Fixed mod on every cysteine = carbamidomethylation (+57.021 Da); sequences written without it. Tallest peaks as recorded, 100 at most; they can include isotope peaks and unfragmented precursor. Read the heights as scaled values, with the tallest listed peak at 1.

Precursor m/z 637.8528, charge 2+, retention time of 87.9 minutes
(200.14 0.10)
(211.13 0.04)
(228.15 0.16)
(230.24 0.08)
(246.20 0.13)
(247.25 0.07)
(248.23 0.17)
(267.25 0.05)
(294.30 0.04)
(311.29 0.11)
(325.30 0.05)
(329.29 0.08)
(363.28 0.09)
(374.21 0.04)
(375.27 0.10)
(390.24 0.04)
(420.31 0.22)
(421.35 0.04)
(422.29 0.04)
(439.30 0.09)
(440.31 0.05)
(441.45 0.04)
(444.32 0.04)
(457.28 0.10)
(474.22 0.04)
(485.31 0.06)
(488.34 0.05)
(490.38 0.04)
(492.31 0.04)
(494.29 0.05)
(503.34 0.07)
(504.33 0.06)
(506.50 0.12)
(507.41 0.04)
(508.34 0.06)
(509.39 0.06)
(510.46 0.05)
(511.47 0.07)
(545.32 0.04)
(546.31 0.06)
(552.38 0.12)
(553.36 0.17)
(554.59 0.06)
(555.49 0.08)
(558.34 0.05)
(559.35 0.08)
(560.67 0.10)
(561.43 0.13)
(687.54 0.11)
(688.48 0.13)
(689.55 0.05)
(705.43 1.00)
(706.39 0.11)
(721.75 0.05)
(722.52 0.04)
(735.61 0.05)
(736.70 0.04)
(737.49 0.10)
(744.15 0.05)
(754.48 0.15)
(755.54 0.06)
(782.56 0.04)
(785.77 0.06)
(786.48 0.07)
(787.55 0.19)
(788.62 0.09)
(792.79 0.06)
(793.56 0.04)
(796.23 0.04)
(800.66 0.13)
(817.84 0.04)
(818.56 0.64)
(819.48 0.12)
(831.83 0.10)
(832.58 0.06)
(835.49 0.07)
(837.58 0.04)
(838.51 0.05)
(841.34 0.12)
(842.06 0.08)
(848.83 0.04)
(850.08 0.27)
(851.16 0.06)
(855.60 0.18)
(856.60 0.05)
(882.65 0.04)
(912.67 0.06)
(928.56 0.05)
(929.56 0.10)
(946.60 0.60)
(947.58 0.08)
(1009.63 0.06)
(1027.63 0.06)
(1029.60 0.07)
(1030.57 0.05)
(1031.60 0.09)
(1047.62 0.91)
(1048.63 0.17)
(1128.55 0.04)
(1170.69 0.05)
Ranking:
#1 NLTQIALTGDTK - 0.99
Precursor error: +2.6 ppm | Matched intensity: 59% | Cleavages seen: 8 of 11 | Observed mass: 1273.691 Da
Assignments: 705.43 is y7 | 1047.62 is y10 | 818.56 is y8 | 946.60 is y9 | 420.31 is y4 | 855.60 is b8 | 1048.63 is y10 M+1 | 553.36 is b5-17 | 248.23 is y2 | 228.15 is b2 | 754.48 is b7 | 819.48 is y8 M+1 | 552.38 is b5-18 | 706.39 is y7 M+1 | 311.29 is b3-18 | 737.49 is b7-17 | 200.14 is a2 | 929.56 is y9-17 | 457.28 is b4 | 363.28 is y3 | 439.30 is b4-18 | 329.29 is b3 | 947.58 is y9 M+1 | 230.24 is y2-18 | 1029.60 is y10-18 | 503.34 is y5-18 | 1027.63 is b10 | 912.67 is b9 | 755.54 is b7 M+1 | 1009.63 is b10-18 | 838.51 is b8-17 | 856.60 is b8 M+1 | 928.56 is y9-18 | 421.35 is y4 M+1 | 211.13 is b2-17 | 837.58 is b8-18

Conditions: Sample conditions: organism: Bdellovibrio bacteriovorus; material: cells; extract: sucrose gradient top fraction (soluble cytosolic proteins); method: LTQ Orbitrap Velos, CID, 120 min stepped gradient. Protease: trypsin. Fragmentation was done with CID. The fragment scans are low resolution (about ±0.5 m/z).